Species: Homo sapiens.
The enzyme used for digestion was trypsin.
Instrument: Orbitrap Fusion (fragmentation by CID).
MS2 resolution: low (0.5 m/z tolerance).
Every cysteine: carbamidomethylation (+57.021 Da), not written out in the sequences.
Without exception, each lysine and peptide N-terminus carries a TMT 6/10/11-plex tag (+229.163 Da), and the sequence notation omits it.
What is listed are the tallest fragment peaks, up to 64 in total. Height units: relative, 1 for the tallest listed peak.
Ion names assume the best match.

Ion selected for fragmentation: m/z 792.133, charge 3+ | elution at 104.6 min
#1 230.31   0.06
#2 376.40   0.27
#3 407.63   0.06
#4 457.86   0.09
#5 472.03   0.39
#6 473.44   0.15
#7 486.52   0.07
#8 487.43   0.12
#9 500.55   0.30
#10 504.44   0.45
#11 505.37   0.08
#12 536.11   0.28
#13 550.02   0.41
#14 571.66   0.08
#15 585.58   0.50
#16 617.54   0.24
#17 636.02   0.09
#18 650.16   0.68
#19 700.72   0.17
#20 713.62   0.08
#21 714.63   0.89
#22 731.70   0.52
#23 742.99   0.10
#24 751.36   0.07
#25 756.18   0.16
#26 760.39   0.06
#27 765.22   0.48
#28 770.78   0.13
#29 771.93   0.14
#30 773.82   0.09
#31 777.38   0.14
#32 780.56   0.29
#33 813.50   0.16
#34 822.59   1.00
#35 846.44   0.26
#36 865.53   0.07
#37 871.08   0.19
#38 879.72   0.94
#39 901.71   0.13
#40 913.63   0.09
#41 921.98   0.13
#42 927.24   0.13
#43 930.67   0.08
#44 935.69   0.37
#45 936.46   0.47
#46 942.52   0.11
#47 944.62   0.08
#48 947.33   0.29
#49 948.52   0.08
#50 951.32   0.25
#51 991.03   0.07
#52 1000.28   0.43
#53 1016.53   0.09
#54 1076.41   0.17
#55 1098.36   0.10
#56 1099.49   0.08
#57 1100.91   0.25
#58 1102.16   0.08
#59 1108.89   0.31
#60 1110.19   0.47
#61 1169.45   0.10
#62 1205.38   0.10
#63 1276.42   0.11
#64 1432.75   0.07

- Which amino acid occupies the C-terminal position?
  Lysine [K].

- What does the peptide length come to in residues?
  The peptide is 15 residues long.

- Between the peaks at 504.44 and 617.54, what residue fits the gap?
  The gap equals 113.10 and corresponds to leucine or isoleucine (L/I), which has a residue mass of 113.08.

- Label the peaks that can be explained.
  376.40 = y1+ +K, 504.44 = y2+ +Q, 617.54 = y3+ +L, 731.70 = y4+ +N, 846.44 = y5+ +D, 1432.75 = y11+, 1016.53 = y14++ +KLE, 700.72 = b2+ +IK, 407.63 = b3++ +L, 942.52 = b4+ +E, 472.03 = b4++, 500.55 = b5++ +G, 550.02 = b6++ +V, 585.58 = b7++ +A, 650.16 = b8++ +E, 714.63 = b9++ +E, 765.22 = b10++ +T, 822.59 = b11++ +D, 879.72 = b12++ +N, 936.46 = b13++ +L, 1000.28 = b14++ +Q, 486.52 = y2-H2O+, 487.43 = y2-NH3+, 713.62 = y4-H2O+, 930.67 = y6-NH3+, 756.18 = b10-H2O++, 927.24 = b13-H2O++, 991.03 = b14-H2O++, 813.50 = b3+ or b11-H2O++, 505.37 = y2+ M+1

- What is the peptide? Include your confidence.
  IKLEGVAEETDNLQK
ID confidence: 99%
Also possible: none

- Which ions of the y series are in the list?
  y1, y2, y3, y4, y5, y11 and y14.

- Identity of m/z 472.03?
  m/z 472.03 is assigned as b4++, that is, the first 4 residues (IKLE), charge 2+.

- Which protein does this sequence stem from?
  Laminin subunit alpha-1 (LAMA1, P25391), residues 1617 to 1631.